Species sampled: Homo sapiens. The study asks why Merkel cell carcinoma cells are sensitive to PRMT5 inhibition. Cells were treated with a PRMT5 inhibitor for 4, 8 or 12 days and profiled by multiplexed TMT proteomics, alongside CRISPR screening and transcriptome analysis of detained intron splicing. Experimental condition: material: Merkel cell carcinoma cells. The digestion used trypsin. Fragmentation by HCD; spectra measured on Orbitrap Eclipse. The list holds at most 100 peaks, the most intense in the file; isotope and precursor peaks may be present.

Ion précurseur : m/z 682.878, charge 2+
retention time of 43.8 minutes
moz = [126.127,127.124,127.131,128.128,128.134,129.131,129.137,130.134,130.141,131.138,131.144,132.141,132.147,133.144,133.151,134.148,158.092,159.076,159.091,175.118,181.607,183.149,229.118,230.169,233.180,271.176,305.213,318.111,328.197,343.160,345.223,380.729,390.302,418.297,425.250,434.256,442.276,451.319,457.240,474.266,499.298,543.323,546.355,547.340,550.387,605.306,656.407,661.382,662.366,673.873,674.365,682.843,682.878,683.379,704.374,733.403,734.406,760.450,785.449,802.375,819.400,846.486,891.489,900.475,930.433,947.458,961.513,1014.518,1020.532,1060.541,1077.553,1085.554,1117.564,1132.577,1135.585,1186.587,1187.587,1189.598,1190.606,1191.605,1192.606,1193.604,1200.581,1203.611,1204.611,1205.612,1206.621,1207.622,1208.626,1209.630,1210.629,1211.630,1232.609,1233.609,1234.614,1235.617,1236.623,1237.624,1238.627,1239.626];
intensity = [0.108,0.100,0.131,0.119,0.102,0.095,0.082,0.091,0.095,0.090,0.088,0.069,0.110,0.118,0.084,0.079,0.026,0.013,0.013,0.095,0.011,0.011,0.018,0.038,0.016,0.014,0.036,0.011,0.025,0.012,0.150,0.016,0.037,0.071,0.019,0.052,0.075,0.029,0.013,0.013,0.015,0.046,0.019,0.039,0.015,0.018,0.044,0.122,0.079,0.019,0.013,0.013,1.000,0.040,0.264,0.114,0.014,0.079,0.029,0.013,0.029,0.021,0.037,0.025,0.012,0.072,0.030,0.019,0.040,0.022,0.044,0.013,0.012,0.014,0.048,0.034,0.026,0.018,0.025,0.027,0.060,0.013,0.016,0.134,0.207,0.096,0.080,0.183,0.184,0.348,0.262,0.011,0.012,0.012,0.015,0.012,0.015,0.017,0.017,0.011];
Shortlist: {"(+304.21)-IQDVMEGLR": "99%"}
Modifications: a TMTpro tag on the N-terminus
Molecular formula: C52[13C]7H102N14[15N]2O18S
Theoretical neutral mass: 1363.7454 Da
Matched intensity: 58%
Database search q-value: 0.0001
Species: Homo sapiens
Neutral mass: 1363.741 Da
Peaks accounted for: 126.13 (reporter ion); 127.12 (reporter ion); 127.13 (reporter ion); 128.13 (reporter ion); 128.13 (reporter ion); 129.13 (reporter ion); 129.14 (reporter ion); 130.13 (reporter ion); 130.14 (reporter ion); 131.14 (reporter ion); 131.14 (reporter ion); 132.14 (reporter ion); 132.15 (reporter ion); 133.14 (reporter ion); 133.15 (reporter ion); 134.15 (reporter ion); 158.09 (y(1)-NH3); 175.12 (y(1)); 271.18 (y(2)-NH3); 305.21 (intact tag); 318.11 (internal MEG); 328.20 (y(3)-NH3); 343.16 (internal QDV); 345.22 (y(3)); 390.30 (a(1)); 418.30 (b(1)); 457.24 (y(4)-NH3); 474.27 (y(4)); 546.36 (b(2)); 605.31 (y(5)); 661.38 (b(3)); 673.87 (precursor-H2O(2+)); 674.37 (precursor-NH3(2+)); 682.88 (precursor(2+)); 683.38 (precursor(2+) 13C); 704.37 (y(6)); 760.45 (b(4)); 802.38 (y(7)-NH3); 819.40 (y(7)); 891.49 (b(5)); 930.43 (y(8)-NH3); 947.46 (y(8)); 1020.53 (b(6)); 1077.55 (b(7))